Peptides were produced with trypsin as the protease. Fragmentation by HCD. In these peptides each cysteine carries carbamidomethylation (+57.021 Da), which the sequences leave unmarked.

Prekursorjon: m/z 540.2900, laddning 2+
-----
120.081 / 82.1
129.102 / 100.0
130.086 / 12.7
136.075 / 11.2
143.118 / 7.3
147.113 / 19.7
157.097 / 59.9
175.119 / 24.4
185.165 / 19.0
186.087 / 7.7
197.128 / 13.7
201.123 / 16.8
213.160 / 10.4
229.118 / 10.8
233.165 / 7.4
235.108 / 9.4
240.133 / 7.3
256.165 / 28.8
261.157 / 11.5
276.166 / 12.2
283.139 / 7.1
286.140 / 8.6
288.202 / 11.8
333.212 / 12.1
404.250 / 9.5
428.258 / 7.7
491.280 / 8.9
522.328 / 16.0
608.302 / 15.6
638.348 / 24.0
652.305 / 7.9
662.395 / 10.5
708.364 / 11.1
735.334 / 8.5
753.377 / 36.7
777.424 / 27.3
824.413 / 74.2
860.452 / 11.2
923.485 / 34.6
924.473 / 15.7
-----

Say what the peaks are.
129.102 a1 | 120.081 imm(F) | 824.413 y8 | 157.097 b1 | 753.377 y7 | 923.485 y9 | 256.165 b2 | 638.348 y6 | 147.113 y1 | 130.086 y1-NH3 | 333.212 y3 | 404.250 y4 | 235.108 int. FS | 491.280 y5 | 286.140 int. VAD

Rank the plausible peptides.
  (+43.01)-IVADFSASVK (very high, 99%)